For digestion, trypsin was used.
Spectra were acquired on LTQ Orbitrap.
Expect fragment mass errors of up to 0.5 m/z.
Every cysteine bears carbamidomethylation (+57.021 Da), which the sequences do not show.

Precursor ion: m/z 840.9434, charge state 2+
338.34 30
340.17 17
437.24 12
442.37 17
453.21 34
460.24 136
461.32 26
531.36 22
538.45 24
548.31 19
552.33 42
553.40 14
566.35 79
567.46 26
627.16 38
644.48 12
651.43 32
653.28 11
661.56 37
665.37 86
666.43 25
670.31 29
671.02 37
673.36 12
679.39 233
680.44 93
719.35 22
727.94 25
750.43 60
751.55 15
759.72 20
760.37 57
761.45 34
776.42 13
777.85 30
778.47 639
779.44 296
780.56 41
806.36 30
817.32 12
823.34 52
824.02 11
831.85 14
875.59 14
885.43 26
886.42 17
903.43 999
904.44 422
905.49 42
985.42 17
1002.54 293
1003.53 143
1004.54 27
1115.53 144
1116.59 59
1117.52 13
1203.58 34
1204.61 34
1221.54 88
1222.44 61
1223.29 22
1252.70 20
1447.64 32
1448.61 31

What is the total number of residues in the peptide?
16 amino acid residues.

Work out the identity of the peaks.
460.24 y4, 531.36 y5 +A, 719.35 y7 +ST, 806.36 y8 +S, 903.43 y9 +P, 1002.54 y10 +V, 1115.53 y11 +L, 670.31 y13++ +SH, 727.94 y14++ +D, 566.35 b5, 679.39 b6 +L, 778.47 b7 +V, 1221.54 b12, 1447.64 b14 +PE, 885.43 y9-H2O, 548.31 b5-H2O, 760.37 b7-H2O, 1203.58 b12-H2O, 538.45 a5, 651.43 a6, 750.43 a7, 461.32 y4 isotope, 567.46 b5 isotope, 680.44 b6 isotope, 779.44 b7 isotope, 904.44 y9 isotope, 1003.53 y10 isotope, 1116.59 y11 isotope, 1222.44 b12 isotope, 1448.61 b14 isotope

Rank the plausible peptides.
- LLDSHLVPSSTAPESK (prob. 99%)

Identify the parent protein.
14-3-3-like protein GF14-E (GF14E, Q6EUP4), residues 110 to 125.

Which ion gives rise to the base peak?
That peak, m/z 903.43, is y9: the last 9 residues (PSSTAPESK), charge 1+.

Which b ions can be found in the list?
b5, b6, b7, b12 and b14.